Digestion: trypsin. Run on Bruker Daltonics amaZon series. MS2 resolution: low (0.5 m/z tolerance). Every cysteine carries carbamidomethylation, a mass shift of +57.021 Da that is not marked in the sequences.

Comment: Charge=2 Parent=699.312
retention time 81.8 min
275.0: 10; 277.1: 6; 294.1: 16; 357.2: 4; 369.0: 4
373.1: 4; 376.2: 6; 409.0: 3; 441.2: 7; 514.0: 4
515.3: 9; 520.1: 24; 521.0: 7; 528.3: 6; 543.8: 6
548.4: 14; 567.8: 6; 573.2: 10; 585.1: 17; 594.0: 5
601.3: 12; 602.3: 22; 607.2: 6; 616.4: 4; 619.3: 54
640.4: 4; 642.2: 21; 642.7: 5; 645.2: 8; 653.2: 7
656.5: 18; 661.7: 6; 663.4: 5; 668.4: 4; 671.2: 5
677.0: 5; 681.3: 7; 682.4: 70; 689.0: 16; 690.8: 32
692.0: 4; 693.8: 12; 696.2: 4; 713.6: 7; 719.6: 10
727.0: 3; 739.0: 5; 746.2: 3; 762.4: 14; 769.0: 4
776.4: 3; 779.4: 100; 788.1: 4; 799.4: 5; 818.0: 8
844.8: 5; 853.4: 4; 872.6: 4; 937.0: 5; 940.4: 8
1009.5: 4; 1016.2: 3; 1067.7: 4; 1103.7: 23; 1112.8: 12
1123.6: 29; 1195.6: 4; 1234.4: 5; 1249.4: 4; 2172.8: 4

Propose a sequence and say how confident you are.
NCNMVCPEVFK (confidence 0.99)

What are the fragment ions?
b2 = 275.0 | y2-NH3 = 277.1 | y2 = 294.1 | y3-NH3 = 376.2 | b4 = 520.1 | b4 M+1 = 521.0 | b5-H2O or y5-H2O = 601.3 | b5-NH3 or y5-NH3 = 602.3 | y5 or b5 = 619.3 | y10++ = 642.2 | precursor-H2O++ = 690.8 | y6-NH3 or b6-NH3 = 762.4 | y6 = 779.4 | y8 = 1009.5 | y9 = 1123.6 | b10-NH3 = 1234.4

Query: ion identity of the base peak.
m/z 779.4, ion y6, the last 6 residues (CPEVFK), charge 1+.

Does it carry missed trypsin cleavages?
Zero.

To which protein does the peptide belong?
4Fe-4S ferredoxin iron-sulfur binding domain protein (dnm_083030, A0A975BVN6), residues 15 to 25.

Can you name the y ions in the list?
y2, y6, y8, y9 and y10.